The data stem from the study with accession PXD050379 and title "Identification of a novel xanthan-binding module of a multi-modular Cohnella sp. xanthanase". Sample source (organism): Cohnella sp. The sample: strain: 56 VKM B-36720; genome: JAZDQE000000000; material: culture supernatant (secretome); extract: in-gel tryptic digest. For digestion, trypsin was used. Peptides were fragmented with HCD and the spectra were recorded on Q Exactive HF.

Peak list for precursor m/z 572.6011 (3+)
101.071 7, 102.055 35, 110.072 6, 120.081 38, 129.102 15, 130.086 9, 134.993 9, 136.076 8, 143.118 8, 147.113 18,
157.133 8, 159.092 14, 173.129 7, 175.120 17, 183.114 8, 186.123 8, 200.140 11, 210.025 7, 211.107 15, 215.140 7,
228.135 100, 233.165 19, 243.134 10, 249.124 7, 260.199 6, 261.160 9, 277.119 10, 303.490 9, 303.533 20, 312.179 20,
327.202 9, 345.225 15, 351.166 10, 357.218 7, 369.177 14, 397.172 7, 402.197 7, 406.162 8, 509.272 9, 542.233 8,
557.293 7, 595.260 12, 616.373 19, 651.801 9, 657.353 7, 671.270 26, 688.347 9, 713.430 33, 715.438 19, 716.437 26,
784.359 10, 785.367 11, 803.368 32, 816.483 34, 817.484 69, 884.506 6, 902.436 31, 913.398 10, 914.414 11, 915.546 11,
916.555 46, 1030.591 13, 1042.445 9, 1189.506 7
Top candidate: QDGIIFEEIEDDHR, near certain, 99%
Formula: C73H110N20O28; Monoisotopic mass: 1714.7798 Da; Matched intensity: 24%; Cleavages seen: 9 of 13; Protein: DNA-binding Lrp family transcriptional regulator (DFP98_11884, A0A3D9IXL5); Protein positions: 145-158; Observed mass: 1714.781 Da; Stretches of unproven order: Q1-I4
Peak identities: 101.07: a(1), 102.06: imm E, 110.07: imm H, 120.08: imm F, 175.12: y(1), 312.18: y(2), 397.17: b(4)-NH3, 406.16: int FEE, 509.27: b(5)-H2O, 542.23: y(4), 595.26: y(9)++, 651.80: y(10)++, 671.27: y(5), 784.36: y(6), 913.40: y(7), 914.41: b(8)-H2O, 1042.45: y(8), 1189.51: y(9)
Another precursor seems to contribute: LNVTVEQVIK [z=2] - 147.11: y(1), 228.14: b(2), 260.20: y(2), 327.20: b(3), 715.44: y(6), 816.48: y(7), 915.55: y(8)